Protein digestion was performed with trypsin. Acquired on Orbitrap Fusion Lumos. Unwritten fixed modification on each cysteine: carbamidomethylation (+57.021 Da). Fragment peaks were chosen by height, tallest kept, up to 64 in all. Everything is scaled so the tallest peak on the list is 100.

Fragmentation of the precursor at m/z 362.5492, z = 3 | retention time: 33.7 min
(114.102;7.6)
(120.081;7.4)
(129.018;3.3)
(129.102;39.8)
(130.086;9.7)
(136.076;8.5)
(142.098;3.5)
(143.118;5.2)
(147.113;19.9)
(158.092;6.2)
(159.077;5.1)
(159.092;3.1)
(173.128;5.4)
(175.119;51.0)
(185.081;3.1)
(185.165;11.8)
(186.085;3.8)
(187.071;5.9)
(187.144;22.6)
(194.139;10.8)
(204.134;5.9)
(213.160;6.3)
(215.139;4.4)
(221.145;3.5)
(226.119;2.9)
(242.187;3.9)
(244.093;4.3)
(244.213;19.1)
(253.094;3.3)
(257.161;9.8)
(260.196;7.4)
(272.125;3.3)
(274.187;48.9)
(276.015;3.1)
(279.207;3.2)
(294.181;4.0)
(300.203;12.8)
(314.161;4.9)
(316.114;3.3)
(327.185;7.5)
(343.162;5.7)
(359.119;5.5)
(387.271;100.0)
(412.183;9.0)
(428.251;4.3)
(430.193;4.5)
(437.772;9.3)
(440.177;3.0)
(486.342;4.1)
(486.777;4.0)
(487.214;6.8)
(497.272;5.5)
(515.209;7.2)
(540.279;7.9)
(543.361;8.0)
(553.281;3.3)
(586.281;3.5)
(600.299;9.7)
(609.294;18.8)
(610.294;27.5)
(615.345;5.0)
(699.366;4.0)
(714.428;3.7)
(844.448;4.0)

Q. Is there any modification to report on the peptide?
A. No reportable modification.

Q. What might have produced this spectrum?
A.
  IKDADGVIVR [near certain, 99%]

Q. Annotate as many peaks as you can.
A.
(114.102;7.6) ?
(120.081;7.4) ?
(129.018;3.3) ?
(129.102;39.8) ?
(130.086;9.7) ?
(136.076;8.5) ?
(142.098;3.5) ?
(143.118;5.2) ?
(147.113;19.9) ?
(158.092;6.2) y_1-NH3
(159.077;5.1) internal DA-CO
(159.092;3.1) ?
(173.128;5.4) ?
(175.119;51.0) y_1
(185.081;3.1) ?
(185.165;11.8) internal VI-CO
(186.085;3.8) ?
(187.071;5.9) internal DA
(187.144;22.6) ?
(194.139;10.8) y_3²⁺
(204.134;5.9) ?
(213.160;6.3) internal VI
(215.139;4.4) ?
(221.145;3.5) ?
(226.119;2.9) ?
(242.187;3.9) b_2
(244.093;4.3) internal ADG
(244.213;19.1) ?
(253.094;3.3) ?
(257.161;9.8) y_2-NH3
(260.196;7.4) ?
(272.125;3.3) internal DGV
(274.187;48.9) y_2
(276.015;3.1) ?
(279.207;3.2) ?
(294.181;4.0) ?
(300.203;12.8) ?
(314.161;4.9) ?
(316.114;3.3) ?
(327.185;7.5) ?
(343.162;5.7) internal ADGV
(359.119;5.5) internal DADG
(387.271;100.0) y_3
(412.183;9.0) ?
(428.251;4.3) b_4
(430.193;4.5) internal KDAD
(437.772;9.3) ?
(440.177;3.0) ?
(486.342;4.1) y_4
(486.777;4.0) y_9²⁺
(487.214;6.8) ?
(497.272;5.5) ?
(515.209;7.2) ?
(540.279;7.9) ?
(543.361;8.0) y_5
(553.281;3.3) ?
(586.281;3.5) ?
(600.299;9.7) b_6
(609.294;18.8) ?
(610.294;27.5) ?
(615.345;5.0) ?
(699.366;4.0) b_7
(714.428;3.7) ?
(844.448;4.0) y_8

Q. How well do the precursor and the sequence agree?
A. Calculated m/z: 362.5486; error: +1.6 ppm.

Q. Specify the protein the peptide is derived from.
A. D-3-phosphoglycerate dehydrogenase, putative (EHI_060860, A0A8U0WPL1), residues 46 to 55; number of other genes with the same peptide: 1.

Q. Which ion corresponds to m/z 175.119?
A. Identity of m/z 175.119: y_1 - the last residue (R), charge 1+.

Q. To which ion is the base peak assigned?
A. m/z 387.271, ion y_3, the last 3 residues (IVR), charge 1+.